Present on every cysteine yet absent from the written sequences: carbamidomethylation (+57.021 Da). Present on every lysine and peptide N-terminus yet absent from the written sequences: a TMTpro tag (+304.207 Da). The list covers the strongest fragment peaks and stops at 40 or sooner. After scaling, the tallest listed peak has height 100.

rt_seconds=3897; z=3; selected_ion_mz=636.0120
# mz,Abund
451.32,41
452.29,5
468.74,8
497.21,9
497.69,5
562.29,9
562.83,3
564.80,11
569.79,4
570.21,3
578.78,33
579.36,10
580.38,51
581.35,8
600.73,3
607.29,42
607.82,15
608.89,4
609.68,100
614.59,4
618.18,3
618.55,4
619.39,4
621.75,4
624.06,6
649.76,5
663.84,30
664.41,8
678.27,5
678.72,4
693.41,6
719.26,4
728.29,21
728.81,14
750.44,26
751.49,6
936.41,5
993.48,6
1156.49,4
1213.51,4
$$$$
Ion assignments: 451.32 = y(1) +K, 580.38 = y(2) +E, 693.41 = y(3) +L, 750.44 = y(4) +G, 936.41 = b(6), 468.74 = b(6)^2, 993.48 = b(7) +G, 497.21 = b(7)^2, 1156.49 = b(8) +Y, 578.78 = b(8)^2, 1213.51 = b(9) +G, 607.29 = b(9)^2, 663.84 = b(10)^2 +L, 728.29 = b(11)^2 +E, 562.29 = y(2)-H2O, 569.79 = b(8)-H2O^2, 452.29 = y(1) isotope, 581.35 = y(2) isotope, 751.49 = y(4) isotope
Possible sequences: {"LADGQM[Oxidation]GYGLEK": 0.99}
Modified residues: oxidation on M6; Explained intensity: 59%; Cleavages seen: 6 of 11; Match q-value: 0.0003; Order not shown by the fragments: L1-M6

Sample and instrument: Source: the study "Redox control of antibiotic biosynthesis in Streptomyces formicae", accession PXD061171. The sample was taken from Streptomyces formicae. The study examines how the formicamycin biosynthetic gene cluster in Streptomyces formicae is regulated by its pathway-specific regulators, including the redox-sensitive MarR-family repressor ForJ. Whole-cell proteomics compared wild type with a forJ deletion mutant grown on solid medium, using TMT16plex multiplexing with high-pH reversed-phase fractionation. The proteins underwent trypsin digestion. Acquisition details: instrument Orbitrap Eclipse, fragmentation CID. Expect fragment mass errors of up to 0.5 m/z.